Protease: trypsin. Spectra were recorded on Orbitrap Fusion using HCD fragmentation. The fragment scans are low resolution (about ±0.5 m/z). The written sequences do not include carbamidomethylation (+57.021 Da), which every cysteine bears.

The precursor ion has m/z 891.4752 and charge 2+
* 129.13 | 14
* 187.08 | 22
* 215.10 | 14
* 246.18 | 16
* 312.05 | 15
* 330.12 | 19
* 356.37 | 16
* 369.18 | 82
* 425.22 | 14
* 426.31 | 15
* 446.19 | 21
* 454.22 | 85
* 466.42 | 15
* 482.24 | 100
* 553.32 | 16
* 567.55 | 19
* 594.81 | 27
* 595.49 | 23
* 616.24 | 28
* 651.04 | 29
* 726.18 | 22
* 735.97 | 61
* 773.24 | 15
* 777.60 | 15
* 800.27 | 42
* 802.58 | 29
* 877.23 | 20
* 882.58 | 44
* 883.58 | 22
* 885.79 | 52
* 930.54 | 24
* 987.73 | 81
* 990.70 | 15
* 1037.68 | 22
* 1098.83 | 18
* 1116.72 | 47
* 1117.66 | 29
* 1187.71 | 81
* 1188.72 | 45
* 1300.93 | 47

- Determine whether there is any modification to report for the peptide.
  Yes, this peptide carries cyclisation to pyroglutamate on the N-terminus.

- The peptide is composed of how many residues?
  The peptide has 18 residues.

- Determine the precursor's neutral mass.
  From (m/z − 1.00728) × 2 we get 1780.936 Da.

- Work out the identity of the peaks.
  246.18 y2+ +AR, 446.19 y4+ +SL, 616.24 y6+ +AV, 802.58 y8+ +AD, 930.54 y9+ +K, 987.73 y10+ +G, 1116.72 y11+ +E, 1187.71 y12+ +A, 594.81 y12++, 1300.93 y13+ +L, 651.04 y13++, 735.97 y15++ +GI, 800.27 y16++ +E, 312.05 b3+ +(-17.03)-QAE, 369.18 b4+ +G, 482.24 b5+ +I, 595.49 b6+ +L, 777.60 b8-H2O+, 454.22 a5+, 567.55 a6+, 882.58 p-H2O++, 1117.66 y11+ isotope, 1188.72 y12+ isotope

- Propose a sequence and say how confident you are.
  (-17.03)-QAEGILAEGKADAVSLAR [confident, 99%]

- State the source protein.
  NADH:flavin oxidoreductase/NADH oxidase (KEC54_12700, A0AAX3WP54), residues 309 to 326 (shared; other genes: 1).